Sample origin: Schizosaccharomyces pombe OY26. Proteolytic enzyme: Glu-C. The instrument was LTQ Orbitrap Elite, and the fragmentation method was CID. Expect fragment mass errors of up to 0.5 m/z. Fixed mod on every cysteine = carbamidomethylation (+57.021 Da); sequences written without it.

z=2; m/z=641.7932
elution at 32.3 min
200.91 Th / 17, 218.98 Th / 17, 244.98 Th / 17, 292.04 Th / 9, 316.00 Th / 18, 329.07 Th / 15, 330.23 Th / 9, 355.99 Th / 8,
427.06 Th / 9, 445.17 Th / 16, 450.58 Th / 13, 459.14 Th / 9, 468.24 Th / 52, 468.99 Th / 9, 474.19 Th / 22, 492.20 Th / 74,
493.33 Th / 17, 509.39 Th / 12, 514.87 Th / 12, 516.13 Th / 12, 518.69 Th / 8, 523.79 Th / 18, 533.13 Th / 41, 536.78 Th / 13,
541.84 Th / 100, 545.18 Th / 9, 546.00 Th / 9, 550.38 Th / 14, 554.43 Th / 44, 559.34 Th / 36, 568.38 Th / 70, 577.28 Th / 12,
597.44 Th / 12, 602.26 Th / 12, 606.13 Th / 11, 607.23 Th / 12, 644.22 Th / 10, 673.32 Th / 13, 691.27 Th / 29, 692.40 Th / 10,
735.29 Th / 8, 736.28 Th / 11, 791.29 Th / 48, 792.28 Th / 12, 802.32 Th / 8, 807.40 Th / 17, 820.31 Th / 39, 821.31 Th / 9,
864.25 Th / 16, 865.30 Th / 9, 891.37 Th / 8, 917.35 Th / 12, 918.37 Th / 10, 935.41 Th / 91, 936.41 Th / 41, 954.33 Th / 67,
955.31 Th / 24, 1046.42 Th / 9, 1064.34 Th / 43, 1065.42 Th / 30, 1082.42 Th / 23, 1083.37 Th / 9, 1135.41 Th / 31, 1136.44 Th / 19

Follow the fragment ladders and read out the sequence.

The 2+ precursor at m/z 641.7932 corresponds to a neutral mass of 1281.572 Da.

From the C-terminus, the y series, with water plus one proton (19.018) as its origin:
y2 218.98: +199.96 = a gap that fits A + E, or L/I + S, or T + V (order open)
y? 791.29: +572.31 = residues not identified by this step
y? 954.33: +163.04 = Y
y? 1082.42: +128.09 = K/Q
Step from the final y ion to the whole peptide (MH+): 200.16 = a gap that fits A + E, or L/I + S, or T + V (order open)

b series, N-terminal residue first, counted from a proton (1.007):
b2 200.91: +199.90 = a gap that fits A + E, or L/I + S, or T + V (order open)
b3 329.07: +128.16 = K/Q
b4 492.20: +163.13 = Y
b6 691.27: +199.07 = a gap that fits A + K/Q (order open)
b7 820.31: +129.04 = E
b8 935.41: +115.10 = D
b9 1064.34: +128.93 = E
b10 1135.41: +71.07 = A
(MH+ - H2O) less the final b ion: 129.16 = E

These steps get as far as (199.90 Da)(K/Q)Y(199.07 Da)EDEAE, leaving the gaps open.

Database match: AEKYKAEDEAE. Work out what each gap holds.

Gap 199.90 -> AE (200.080)
Gap 199.07 -> KA (199.132)
Calculated mass 1281.572 Da; observed 1281.572 Da.

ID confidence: 99%
Ions assigned:
  200.91 b2
  218.98 y2
  329.07 b3
  468.24 b8 2+
  474.19 b4-H2O
  492.20 b4
  493.33 b4 iso1
  541.84 y9 2+
  568.38 b10 2+
  602.26 b5-H2O
  673.32 b6-H2O
  691.27 b6
  692.40 b6 iso1
  791.29 y7
  792.28 y7 iso1
  802.32 b7-H2O
  820.31 b7
  821.31 b7 iso1
  917.35 b8-H2O
  935.41 b8
  936.41 b8 iso1
  954.33 y8
  955.31 y8 iso1
  1046.42 b9-H2O
  1064.34 b9
  1065.42 b9 iso1
  1082.42 y9
  1083.37 y9 iso1
  1135.41 b10
  1136.44 b10 iso1